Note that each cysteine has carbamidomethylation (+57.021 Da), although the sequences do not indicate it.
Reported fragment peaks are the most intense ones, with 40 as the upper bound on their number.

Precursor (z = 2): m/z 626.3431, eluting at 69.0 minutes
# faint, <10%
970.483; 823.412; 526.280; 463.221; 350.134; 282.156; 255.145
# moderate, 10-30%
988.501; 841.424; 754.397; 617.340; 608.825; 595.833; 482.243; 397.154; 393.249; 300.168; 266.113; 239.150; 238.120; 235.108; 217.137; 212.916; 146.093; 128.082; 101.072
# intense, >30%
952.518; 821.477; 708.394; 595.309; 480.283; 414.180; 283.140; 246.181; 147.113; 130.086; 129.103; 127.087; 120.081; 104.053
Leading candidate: QK(+43.01)MILDSFVK
Confidence in the match: 0.85
Runners-up: other - 0.15
Formula: C56H94N14O16S; Monoisotopic mass: 1250.6693 Da; Bond coverage: 8 of 9; Protein: Alpha-2-macroglobulin (DPMN_107739, A0A9D4K7I7); Measured neutral mass: 1250.672 Da; Order taken from the database: Q1-K2
Explained peaks: [(147.113, "y1+ +K"), (246.181, "y2+ +V"), (393.249, "y3+ +F"), (480.283, "y4+ +S"), (595.309, "y5+ +D"), (708.394, "y6+ +L"), (821.477, "y7+ +I"), (952.518, "y8+ +M"), (300.168, "b2+ +QK(+43.01)"), (129.103, "y1-H2O+"), (130.086, "y1-NH3+"), (282.156, "b2-H2O+"), (283.140, "b2-NH3+"), (414.180, "b3-NH3+"), (526.280, "b4-H2O+"), (754.397, "b6-H2O+"), (841.424, "b7-H2O+"), (988.501, "b8-H2O+"), (101.072, "a1+"), (617.340, "p-H2O++"), (235.108, "int(SF)"), (350.134, "int(DSF)"), (463.221, "int(LDSF)"), (104.053, "imm M"), (120.081, "imm F")]

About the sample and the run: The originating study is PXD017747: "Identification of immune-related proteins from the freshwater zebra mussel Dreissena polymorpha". Derived from Dreissena polymorpha. enzyme=trypsin. MS used: Q Exactive HF.